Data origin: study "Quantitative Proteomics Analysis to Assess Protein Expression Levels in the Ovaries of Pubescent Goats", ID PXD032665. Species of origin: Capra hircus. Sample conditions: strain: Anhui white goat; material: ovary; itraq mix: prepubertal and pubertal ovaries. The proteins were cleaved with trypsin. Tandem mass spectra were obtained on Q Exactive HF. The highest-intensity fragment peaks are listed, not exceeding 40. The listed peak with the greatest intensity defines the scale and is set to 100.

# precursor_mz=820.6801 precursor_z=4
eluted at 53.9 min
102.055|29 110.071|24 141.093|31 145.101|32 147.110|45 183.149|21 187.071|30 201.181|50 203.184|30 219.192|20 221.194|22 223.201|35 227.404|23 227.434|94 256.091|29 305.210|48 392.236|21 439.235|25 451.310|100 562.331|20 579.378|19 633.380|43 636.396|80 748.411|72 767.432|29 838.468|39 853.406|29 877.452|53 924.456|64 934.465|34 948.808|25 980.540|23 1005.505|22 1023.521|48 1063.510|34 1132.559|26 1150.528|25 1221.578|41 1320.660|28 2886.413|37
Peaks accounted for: 451.310: y1 +K[+304.2054], 579.378: y2 +Q, 636.396: y3 +G, 767.432: y4 +M, 838.468: y5 +A, 980.540: y16²⁺, 392.236: b1 +[+304.2054]-S, 633.380: b3 +LQ, 748.411: b4 +D, 877.452: b5 +E, 934.465: b6 +G, 1063.510: b7 +Q[+0.9840], 1150.528: b8 +S, 1221.578: b9 +A, 1320.660: b10 +V, 1132.559: b8-H2O, 187.071: int EG, 439.235: int PPLM, 102.055: Imm-E, 305.210: tag ion
Candidate peptides:
1. [+304.2054]-SLQDEGQ[+0.9840]SAVPPLMTSPEAVVAMGQK[+304.2054] - good
Molecular formula: C127[13C]14H235N35[15N]2O47S2
Theoretical neutral mass: 3278.6988 Da
From protein: Microtubule-associated protein (MAP4, A0A452EJF0)
Species: Capra hircus
Neutral mass: 3278.691 Da
Residues the ladder does not order: L2-Q3, P11-V21